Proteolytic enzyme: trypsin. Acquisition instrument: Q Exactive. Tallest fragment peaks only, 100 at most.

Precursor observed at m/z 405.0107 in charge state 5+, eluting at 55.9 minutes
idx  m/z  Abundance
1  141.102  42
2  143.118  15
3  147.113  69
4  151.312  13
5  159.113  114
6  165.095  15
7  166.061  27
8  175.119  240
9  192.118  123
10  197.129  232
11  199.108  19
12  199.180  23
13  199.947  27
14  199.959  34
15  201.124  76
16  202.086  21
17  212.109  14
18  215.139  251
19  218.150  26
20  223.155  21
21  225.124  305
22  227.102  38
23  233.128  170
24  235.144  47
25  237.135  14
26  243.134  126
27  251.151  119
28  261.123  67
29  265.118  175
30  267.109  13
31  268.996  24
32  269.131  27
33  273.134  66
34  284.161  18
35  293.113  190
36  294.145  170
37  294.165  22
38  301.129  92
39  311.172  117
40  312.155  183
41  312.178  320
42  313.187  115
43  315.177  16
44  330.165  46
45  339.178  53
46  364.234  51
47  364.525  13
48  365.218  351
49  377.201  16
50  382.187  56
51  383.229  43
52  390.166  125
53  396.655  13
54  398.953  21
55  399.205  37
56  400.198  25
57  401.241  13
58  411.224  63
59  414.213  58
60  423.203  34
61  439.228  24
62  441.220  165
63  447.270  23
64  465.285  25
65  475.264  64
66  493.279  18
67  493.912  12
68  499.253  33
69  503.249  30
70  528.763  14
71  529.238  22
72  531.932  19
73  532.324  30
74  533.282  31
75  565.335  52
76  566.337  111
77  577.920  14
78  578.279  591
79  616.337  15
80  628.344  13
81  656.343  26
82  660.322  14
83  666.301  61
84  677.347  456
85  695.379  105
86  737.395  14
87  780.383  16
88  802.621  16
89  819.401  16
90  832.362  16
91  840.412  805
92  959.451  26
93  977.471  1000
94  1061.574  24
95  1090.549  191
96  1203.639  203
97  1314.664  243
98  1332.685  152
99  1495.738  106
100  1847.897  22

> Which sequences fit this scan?
ELSVPYELLHYVHEHR
How sure: 99%
Runners-up: none

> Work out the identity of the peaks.
175.119 y1, 312.178 y2, 441.220 y3, 578.279 y4, 677.347 y5, 339.178 y5++, 840.412 y6, 977.471 y7, 1090.549 y8, 1203.639 y9, 1332.685 y10, 1495.738 y11, 499.253 y11+++, 243.134 b2, 330.165 b3, 294.165 y2-H2O, 212.109 y3-H2O++, 660.322 y5-NH3, 959.451 y7-H2O, 1314.664 y10-H2O, 225.124 b2-H2O, 312.155 b3-H2O, 411.224 b4-H2O, 215.139 a2, 197.129 int. VP, 201.124 int. LS, 223.155 int. LH-CO, 233.128 int. PY-CO, 237.135 int. VH, 251.151 int. LH, 261.123 int. PY, 265.118 int. YE-CO, 267.109 int. HE, 273.134 int. HY-CO, 284.161 int. SVP, 293.113 int. YE, 301.129 int. HY, 364.234 int. LLH, 390.166 int. PYE, 400.198 int. HYV, 414.213 int. LHY, 493.279 int. ELLH, 503.249 int. PYEL, 529.238 int. YVHE, 616.337 int. PYELL

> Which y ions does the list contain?
y1, y2, y3, y4, y5, y6, y7, y8, y9, y10 and y11.

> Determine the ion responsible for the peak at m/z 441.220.
m/z 441.220 is y3: the last 3 residues (EHR), charge 1+.